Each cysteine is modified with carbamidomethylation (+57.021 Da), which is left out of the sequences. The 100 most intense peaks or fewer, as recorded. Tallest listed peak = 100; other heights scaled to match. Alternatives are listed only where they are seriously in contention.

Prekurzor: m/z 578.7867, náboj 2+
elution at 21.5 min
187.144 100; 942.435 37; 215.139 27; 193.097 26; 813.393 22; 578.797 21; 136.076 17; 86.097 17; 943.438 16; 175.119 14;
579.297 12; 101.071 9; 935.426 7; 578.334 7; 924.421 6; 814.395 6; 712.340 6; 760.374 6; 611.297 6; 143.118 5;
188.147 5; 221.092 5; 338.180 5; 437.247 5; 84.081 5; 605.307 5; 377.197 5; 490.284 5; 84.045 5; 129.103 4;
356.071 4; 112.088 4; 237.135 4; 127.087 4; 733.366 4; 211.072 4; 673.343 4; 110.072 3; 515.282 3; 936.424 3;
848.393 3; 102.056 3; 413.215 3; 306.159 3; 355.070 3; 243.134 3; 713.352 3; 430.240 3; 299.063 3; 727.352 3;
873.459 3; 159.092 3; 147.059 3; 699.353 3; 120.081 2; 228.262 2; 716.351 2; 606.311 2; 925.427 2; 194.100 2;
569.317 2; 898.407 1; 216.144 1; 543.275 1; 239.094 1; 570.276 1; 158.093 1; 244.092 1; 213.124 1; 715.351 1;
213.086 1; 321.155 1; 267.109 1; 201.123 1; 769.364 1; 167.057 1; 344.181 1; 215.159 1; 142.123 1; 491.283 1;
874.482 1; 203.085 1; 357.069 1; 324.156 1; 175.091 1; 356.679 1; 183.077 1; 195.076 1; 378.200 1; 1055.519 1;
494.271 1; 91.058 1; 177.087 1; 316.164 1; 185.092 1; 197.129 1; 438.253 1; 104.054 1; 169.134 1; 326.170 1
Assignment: TLESFTTRMA (99%)
Modified residues: none
Elemental formula: C49H81N13O17S
Calculated mass: 1155.5594 Da
Intensity explained: 49%
Backbone bonds with an ion: 4 of 9
Taxon: Caulobacter vibrioides
Annotation: 84.045 is immonium E-H2O | 86.097 is immonium L/I | 102.056 is immonium E | 104.054 is immonium M | 112.088 is immonium R-NH3 | 120.081 is immonium F | 187.144 is a2 | 188.147 is a2+i | 197.129 is b2-H2O | 203.085 is y2-H2O | 215.139 is b2 | 216.144 is b2+i | 243.134 is int. LE | 326.170 is b3-H2O | 344.181 is b3 | 377.197 is y3 | 378.200 is y3+i | 570.276 is precursor-NH3²⁺ | 813.393 is y7 | 814.395 is y7+i | 924.421 is y8-H2O | 925.427 is y8-H2O+i | 942.435 is y8 | 943.438 is y8+i | 1055.519 is y9

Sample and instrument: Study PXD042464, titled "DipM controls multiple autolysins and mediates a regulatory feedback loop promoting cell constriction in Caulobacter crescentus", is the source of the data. The material is from Caulobacter vibrioides. Conditions of this sample: strain: NA1000 derivative; material: cells; extract: anti-FLAG co-immunoprecipitation after formaldehyde crosslinking. The protein sample was treated with trypsin for digestion. Peptides were fragmented with HCD and the spectra were recorded on Q Exactive Plus.